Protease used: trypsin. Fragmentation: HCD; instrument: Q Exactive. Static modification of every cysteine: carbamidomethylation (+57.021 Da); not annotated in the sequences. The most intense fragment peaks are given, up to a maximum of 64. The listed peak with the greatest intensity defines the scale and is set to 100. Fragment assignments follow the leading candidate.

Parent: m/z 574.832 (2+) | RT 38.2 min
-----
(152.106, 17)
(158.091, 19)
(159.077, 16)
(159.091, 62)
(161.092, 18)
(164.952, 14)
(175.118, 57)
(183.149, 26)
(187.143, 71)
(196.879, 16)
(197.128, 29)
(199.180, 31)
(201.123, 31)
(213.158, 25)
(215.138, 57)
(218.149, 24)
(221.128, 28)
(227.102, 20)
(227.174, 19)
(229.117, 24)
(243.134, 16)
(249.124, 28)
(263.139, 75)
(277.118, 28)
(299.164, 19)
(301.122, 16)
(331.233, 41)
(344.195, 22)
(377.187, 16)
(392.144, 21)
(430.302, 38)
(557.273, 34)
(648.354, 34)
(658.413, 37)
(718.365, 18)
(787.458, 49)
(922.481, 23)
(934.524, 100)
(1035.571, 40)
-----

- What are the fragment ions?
  218.15	y2
331.23	y3
430.30	y4
658.41	y6
787.46	y7
934.52	y8
1035.57	y9
215.14	b2
201.12	y2-NH3
197.13	b2-H2O
344.20	b3-H2O
187.14	a2
213.16	internal-LV
221.13	internal-TF-CO
229.12	internal-DL
249.12	internal-TF
277.12	internal-FE
392.14	internal-FED

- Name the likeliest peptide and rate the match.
  LTFEDLVIAK (0.99)

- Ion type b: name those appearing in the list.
  b2.